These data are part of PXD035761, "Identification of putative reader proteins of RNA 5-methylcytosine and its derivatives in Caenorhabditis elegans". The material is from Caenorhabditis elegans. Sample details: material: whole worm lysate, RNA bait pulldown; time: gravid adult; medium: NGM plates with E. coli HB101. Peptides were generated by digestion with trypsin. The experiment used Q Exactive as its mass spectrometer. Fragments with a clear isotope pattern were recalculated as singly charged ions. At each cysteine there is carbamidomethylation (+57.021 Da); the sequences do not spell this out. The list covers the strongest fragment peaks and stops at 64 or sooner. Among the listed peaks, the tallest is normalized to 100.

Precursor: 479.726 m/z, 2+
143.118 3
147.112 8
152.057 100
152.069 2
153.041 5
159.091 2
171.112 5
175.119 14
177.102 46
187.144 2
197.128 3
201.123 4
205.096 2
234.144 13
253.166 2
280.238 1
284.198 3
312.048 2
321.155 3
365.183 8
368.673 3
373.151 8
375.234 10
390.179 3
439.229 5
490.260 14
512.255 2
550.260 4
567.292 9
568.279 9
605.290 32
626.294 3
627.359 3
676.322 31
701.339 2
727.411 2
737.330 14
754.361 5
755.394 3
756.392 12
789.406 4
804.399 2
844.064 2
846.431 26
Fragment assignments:
147.11  y1
177.10  a2
205.10  b2
234.14  y2
365.18  y3
368.67  y6-H2O++
390.18  internal FQN
512.26  y4
626.29  y5
737.33  y6-NH3
754.36  y6
Peptide candidates:
1. GFQNFMSK (prob. 99%)
PTMs: none
Molecular formula: C43H63N11O12S
Theoretical neutral mass: 957.4378 Da
Bonds covered: 6 of 7
From protein: CBF1-interacting co-repressor CIR N-terminal domain-containing protein (cir-1, G5EBE3)
Species: Caenorhabditis elegans
Precursor neutral mass: 957.437 Da